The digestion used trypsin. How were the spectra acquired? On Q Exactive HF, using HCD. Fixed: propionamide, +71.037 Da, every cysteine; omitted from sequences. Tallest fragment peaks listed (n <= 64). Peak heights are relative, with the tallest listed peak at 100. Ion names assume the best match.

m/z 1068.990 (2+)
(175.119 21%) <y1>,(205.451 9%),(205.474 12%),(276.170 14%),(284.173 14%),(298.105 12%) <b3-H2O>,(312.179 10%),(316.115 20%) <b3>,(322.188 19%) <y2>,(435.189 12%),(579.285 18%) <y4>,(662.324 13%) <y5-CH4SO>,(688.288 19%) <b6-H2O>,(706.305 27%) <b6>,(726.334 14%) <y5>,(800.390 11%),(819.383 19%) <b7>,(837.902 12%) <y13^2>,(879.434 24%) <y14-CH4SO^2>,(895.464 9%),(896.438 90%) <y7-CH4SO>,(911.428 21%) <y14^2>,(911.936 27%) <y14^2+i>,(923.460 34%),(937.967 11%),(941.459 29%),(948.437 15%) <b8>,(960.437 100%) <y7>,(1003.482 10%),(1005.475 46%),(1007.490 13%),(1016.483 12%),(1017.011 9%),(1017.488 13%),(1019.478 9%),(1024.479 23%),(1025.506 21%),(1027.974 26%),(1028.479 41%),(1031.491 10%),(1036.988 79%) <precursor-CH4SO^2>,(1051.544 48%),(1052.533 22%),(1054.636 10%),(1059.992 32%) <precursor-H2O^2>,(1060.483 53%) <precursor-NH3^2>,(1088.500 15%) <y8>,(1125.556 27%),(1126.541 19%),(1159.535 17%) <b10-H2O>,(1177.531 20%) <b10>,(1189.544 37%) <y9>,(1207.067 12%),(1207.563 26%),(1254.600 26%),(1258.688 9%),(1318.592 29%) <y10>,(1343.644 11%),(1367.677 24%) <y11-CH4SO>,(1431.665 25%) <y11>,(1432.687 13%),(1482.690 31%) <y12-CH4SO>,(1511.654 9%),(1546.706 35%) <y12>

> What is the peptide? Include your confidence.
EADFKDLETQPHM[Oxidation]QEFR
Confidence: firm, 99%

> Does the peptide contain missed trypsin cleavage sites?
Uncut after K5; total 1.

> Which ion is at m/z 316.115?
The ion b3 accounts for m/z 316.115: the first 3 residues (EAD), charge 1+.